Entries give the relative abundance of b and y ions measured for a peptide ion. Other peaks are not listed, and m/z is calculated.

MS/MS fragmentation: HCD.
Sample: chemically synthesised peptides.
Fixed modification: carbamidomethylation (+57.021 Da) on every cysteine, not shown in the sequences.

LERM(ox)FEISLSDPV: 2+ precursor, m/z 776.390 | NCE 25
215.139	100	y2
330.166	13	y3
417.198	4	y4
511.752	3	b8++
530.282	2	y5
568.294	2	b9++
611.810	1	b10++
617.314	5	y6
669.324	7	b11++
693.339	1	b5
717.850	3	b12++
822.381	5	b6
935.466	13	b7
1022.498	6	b8
1135.582	9	b9
1222.614	8	b10
1337.641	42	b11

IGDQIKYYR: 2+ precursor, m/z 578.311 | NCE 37
171.113	12	b2
175.119	26	y1
286.140	14	b3
315.174	3	y4++
338.182	20	y2
371.716	2	y5++
414.198	19	b4
435.745	5	y6++
493.259	11	y7++
501.246	58	y3
521.769	42	y8++
527.282	2	b5
629.341	100	y4
742.425	49	y5
870.483	23	y6
985.510	12	y7
1042.532	42	y8

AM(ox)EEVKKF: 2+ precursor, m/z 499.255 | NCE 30
166.086	40	y1
219.080	46	b2
294.181	46	y2
348.122	18	b3
390.219	8	y6++
416.715	24	b7++
422.276	24	y3
463.736	65	y7++
477.165	25	b4
521.345	18	y4
576.233	9	b5
650.387	32	y5
779.430	100	y6
832.423	9	b7

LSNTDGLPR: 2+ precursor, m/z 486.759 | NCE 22
175.119	3	y1
201.123	56	b2
272.172	43	y2
315.166	10	b3
329.680	2	y6++
385.256	5	y3
386.701	31	y7++
416.214	16	b4
430.217	14	y8++
442.277	44	y4
531.241	15	b5
557.304	62	y5
588.262	2	b6
658.352	49	y6
701.346	7	b7
772.395	100	y7
859.427	69	y8

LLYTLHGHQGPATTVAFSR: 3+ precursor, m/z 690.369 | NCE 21
175.119	1	y1
227.175	32	b2
262.151	2	y2
390.239	8	b3
409.219	6	y3
468.259	5	b8++
475.259	22	y9++
480.257	15	y4
491.286	7	b4
503.769	6	y10++
532.288	31	b9++
560.799	32	b10++
567.799	20	y11++
579.325	12	y5
609.325	16	b11++
636.328	9	y12++
644.844	24	b12++
664.839	22	y13++
680.373	19	y6
695.367	14	b13++
733.368	51	y14++
741.429	10	b6
745.891	6	b14++
781.420	19	y7
789.910	17	y15++
795.425	11	b15++
830.944	8	b16++
840.434	43	y16++
852.457	6	y8
921.966	100	y17++
935.510	26	b8
949.510	12	y9
1006.532	18	y10
1063.568	7	b9
1120.590	7	b10

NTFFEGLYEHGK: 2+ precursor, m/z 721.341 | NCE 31
147.113	4	y1
204.134	21	y2
216.098	85	b2
341.193	66	y3
363.166	44	b3
402.206	1	y7++
466.727	2	y8++
470.236	29	y4
510.235	7	b4
540.261	11	y9++
613.796	14	y10++
633.299	41	y5
639.277	2	b5
664.320	5	y11++
696.299	1	b6
746.383	14	y6
803.405	91	y7
809.383	1	b7
932.447	72	y8
1079.516	100	y9
1226.584	52	y10
1238.548	1	b10
1327.632	2	y11

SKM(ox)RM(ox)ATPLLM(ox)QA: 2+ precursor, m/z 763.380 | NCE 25
216.134	9	b2
218.114	42	y2
365.149	65	y3
478.233	16	y4
581.310	17	b10++
654.827	100	b11++
688.370	97	y6
718.857	98	b12++
737.343	18	b6
789.417	9	y7
838.391	75	b7
1048.528	46	b9
1161.612	50	b10
1308.647	23	b11

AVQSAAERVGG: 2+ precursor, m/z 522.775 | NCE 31
133.061	10	y2
171.113	32	b2
232.129	3	y3
299.171	25	b3
330.177	4	y7++
386.203	7	b4
388.230	15	y4
407.214	7	b8++
437.723	17	y9++
457.241	3	b5
487.257	3	y10++
517.273	30	y5
528.278	2	b6
588.310	63	y6
659.347	39	y7
746.379	100	y8
813.421	5	b8
874.438	47	y9
912.490	2	b9

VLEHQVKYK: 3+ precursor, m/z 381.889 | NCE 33
147.113	80	y1
213.160	15	b2
240.134	7	b4++
310.176	78	y2
401.732	100	y6++
438.271	39	y3
466.253	23	y7++
522.795	40	y8++
537.340	37	y4
607.320	30	b5
665.398	48	y5
802.457	26	y6
931.500	7	y7

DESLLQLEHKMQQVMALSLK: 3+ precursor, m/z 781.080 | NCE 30
147.113	31	y1
245.077	90	b2
260.197	16	y2
332.109	100	b3
347.229	35	y3
445.193	37	b4
460.313	14	y4
531.350	20	y5
558.277	20	b5
638.859	20	y11++
662.391	35	y6
662.832	4	b11++
686.336	6	b6
707.389	49	y12++
726.861	8	b12++
761.459	22	y7
771.910	31	y13++
790.891	4	b13++
799.420	6	b7
828.452	57	y14++
840.425	4	b14++
889.518	22	y8
892.482	71	y15++
905.945	4	b15++
928.462	4	b8
941.464	8	b16++
949.024	100	y16++
1005.566	22	y17++
1017.576	18	y9
1049.082	51	y18++
1065.521	4	b9
1148.617	24	y10
1276.712	12	y11
1413.771	4	y12

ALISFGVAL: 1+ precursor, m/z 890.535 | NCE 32
185.128	100	b2
203.139	42	y2
298.213	56	b3
385.245	61	b4
506.297	21	y5
532.313	11	b5
589.334	53	b6
688.403	23	b7
759.440	16	b8

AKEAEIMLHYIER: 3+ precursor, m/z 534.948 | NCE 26
175.119	6	y1
200.139	22	b2
329.182	8	b3
359.188	12	y5++
387.197	2	b7++
415.730	5	y6++
417.246	7	y3
481.250	6	y7++
512.268	9	b9++
537.792	9	y8++
580.309	20	y4
593.800	4	b10++
602.313	9	y9++
637.832	36	y10++
642.346	4	b6
702.353	100	y11++
717.368	20	y5
766.401	2	y12++
773.386	5	b7
830.452	12	y6
886.470	6	b8
961.492	10	y7
1074.576	2	y8